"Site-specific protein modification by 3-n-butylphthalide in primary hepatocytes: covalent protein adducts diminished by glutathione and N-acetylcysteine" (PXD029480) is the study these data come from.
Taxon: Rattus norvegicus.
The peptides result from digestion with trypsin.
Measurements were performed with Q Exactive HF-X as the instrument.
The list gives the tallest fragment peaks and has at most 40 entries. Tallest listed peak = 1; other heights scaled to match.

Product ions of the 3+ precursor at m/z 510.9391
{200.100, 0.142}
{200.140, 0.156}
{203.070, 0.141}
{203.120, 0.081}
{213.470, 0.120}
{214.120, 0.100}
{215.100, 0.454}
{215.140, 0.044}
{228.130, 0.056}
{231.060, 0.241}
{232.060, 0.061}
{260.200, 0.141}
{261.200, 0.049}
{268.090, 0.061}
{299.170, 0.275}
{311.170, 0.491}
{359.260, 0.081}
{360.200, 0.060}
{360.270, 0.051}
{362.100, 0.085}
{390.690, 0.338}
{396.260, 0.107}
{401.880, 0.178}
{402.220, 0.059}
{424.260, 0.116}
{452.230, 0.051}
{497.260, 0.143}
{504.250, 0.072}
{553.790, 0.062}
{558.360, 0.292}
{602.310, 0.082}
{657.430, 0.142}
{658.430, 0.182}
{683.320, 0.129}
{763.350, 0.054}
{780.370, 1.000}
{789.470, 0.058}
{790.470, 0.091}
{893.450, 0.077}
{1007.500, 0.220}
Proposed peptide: DVLPVNLPGEHGQR (0.99)
Monoisotopic mass: 1529.7950 Da | Mass error: +0.3 ppm | Taxon: Rattus norvegicus | Observed mass: 1529.795 Da | Termini: one end was not made by the enzyme
Annotated peaks:
214.120 → internal-VN
215.100 → b2
311.170 → internal-PVN
360.200 → y3
390.690 → y7^2
401.880 → y11^3
497.260 → y4
504.250 → y9^2
553.790 → y10^2
602.310 → y11^2
683.320 → y6
763.350 → y7-17
780.370 → y7
893.450 → y8
1007.500 → y9